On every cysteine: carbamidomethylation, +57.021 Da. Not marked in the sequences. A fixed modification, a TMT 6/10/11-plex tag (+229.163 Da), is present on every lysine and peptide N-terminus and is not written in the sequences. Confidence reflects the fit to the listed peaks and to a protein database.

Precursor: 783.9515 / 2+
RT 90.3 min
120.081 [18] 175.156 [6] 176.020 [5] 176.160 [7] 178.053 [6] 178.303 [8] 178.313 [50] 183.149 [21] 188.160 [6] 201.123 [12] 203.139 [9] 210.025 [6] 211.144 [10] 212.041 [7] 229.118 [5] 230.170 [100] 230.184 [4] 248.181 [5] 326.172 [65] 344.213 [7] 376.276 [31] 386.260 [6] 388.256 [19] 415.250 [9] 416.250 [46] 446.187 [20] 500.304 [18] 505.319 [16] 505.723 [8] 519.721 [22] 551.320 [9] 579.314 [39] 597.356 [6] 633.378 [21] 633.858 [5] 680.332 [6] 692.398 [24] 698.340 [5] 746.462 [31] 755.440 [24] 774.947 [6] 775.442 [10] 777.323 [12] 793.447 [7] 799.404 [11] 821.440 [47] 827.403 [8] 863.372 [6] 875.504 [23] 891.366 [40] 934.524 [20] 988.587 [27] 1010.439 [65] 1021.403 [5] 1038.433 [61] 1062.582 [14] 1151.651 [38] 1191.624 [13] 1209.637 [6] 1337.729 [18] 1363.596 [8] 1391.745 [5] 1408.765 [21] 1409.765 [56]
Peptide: WYLELQEK
Match probability: 99%
Other candidates: nothing close
Bond coverage: 7 of 7
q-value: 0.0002
Observed mass: 1565.888 Da
Order not fixed by the main ion series: none
Fragment ions: y1 = 376.276 | y2 = 505.319 | y3 = 633.378 | y4 = 746.462 | y5 = 875.504 | y6 = 988.587 | y7 = 1151.651 | b1 = 416.250 | b2 = 579.314 | b3 = 692.398 | b4 = 821.440 | b5 = 934.524 | b6 = 1062.582 | b7 = 1191.624 | a1 = 388.256 | a2 = 551.320 | a4 = 793.447 | prec-H2O^2 = 774.947 | prec-NH3^2 = 775.442 | tag ion = 230.170

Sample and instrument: The origin of the sample is Arabidopsis thaliana. The sample: strain: Col-4; material: seedlings; genotype: wild type; medium: half-strength Murashige and Skoog, 1% sucrose, agar; fraction: 5. The proteins underwent trypsin digestion. Spectra were acquired by HCD fragmentation; the instrument was Orbitrap Fusion Lumos.